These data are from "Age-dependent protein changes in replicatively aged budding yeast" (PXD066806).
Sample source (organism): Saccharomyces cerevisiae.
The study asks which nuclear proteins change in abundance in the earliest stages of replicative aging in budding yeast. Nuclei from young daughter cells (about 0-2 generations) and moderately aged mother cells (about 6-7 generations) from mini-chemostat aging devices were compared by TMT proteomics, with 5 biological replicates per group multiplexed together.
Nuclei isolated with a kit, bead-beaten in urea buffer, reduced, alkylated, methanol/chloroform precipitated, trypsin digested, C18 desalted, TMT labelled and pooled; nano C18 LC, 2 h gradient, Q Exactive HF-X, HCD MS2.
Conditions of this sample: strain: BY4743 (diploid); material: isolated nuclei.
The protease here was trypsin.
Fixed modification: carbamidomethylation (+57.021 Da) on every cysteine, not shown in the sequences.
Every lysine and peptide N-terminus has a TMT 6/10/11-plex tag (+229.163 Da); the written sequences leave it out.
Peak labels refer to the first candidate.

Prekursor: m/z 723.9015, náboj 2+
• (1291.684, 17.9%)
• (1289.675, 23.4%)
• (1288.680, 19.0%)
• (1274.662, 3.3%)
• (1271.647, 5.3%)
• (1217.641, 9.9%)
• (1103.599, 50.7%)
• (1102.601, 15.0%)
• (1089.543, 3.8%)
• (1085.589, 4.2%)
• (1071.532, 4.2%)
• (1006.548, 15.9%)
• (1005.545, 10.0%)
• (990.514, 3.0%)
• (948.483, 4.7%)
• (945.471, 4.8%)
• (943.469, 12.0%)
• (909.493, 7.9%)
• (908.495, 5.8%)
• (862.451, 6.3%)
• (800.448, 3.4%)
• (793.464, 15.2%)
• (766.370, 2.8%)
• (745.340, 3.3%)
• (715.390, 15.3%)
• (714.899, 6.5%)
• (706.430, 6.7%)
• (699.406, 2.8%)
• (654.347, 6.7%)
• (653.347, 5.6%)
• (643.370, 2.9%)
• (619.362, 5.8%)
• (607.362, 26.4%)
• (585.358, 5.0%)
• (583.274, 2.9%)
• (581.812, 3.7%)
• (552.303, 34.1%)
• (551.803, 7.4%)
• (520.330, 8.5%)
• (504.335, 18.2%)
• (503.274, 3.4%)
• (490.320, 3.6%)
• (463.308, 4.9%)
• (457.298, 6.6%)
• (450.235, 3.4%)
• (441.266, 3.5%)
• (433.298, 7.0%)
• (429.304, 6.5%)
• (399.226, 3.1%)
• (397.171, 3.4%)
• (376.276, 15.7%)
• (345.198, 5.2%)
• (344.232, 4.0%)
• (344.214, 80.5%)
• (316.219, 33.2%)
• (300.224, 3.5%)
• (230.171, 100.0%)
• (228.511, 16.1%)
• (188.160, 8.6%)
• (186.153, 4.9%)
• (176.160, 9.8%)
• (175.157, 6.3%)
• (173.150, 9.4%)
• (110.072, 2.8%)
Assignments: 230.171: intact tag, 316.219: a1, 344.214: b1, 376.276: y1, 429.304: a2, 433.298: y2, 457.298: b2, 504.335: y3, 552.303: y8²⁺, 585.358: b3, 619.362: y4, 699.406: b4, 714.899: p-H2O²⁺, 715.390: p-NH3²⁺, 862.451: y6, 943.469: b6, 990.514: y7, 1071.532: b8, 1085.589: y8-H2O, 1103.599: y8
Candidate: NLQNEDAGK
Conf.: firm, 98%
Mods: only the fixed ones
Calculated monoisotopic mass: 1445.7880 Da
Error: +0.3 ppm
Share of listed intensity explained: 55%
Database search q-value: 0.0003
Species: Saccharomyces cerevisiae
Observed mass: 1445.788 Da
Order not fixed by the main ion series: none